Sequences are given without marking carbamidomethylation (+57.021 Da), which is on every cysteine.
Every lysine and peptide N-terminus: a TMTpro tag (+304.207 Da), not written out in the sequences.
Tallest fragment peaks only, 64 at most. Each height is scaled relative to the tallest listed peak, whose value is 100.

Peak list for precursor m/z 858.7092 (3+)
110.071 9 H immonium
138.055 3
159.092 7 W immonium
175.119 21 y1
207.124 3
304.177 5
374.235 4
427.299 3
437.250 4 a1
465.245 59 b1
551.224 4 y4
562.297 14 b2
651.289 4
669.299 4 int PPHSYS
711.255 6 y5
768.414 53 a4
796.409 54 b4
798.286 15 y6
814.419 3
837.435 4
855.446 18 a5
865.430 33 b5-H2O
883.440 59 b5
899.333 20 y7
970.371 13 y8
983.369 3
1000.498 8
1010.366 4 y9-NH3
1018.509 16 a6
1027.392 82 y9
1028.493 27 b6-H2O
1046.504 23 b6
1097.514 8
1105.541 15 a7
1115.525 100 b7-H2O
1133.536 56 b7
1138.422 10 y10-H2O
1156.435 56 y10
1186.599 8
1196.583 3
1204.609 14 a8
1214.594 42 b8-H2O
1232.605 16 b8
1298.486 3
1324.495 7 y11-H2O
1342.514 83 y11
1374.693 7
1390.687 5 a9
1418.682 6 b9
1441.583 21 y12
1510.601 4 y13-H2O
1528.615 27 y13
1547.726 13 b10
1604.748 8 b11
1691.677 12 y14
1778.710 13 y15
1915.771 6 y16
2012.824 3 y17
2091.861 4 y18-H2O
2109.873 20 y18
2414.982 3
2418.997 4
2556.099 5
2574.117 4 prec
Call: CPPHSYSVWEGATSCTCDR
Confidence: 99%
PTMs: only the fixed ones | Formula: C101[13C]7H161N29[15N]2O36S3 | Precursor error: -0.0 ppm | Intensity explained: 93% | Bond coverage: 16 of 18 | Neutral mass: 2573.106 Da | Residues whose order the peaks leave open: T16-D18

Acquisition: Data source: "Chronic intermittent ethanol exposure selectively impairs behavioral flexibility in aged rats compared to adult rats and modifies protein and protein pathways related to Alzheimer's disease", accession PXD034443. The sample derives from Rattus norvegicus. Sample conditions: material: hippocampus; time: young adult (8 weeks old at start); tmt mix: ethanol gavage and water gavage rats; fraction: 21. Enzymatic digestion was performed using trypsin. Mass spectrometer used: Q Exactive HF.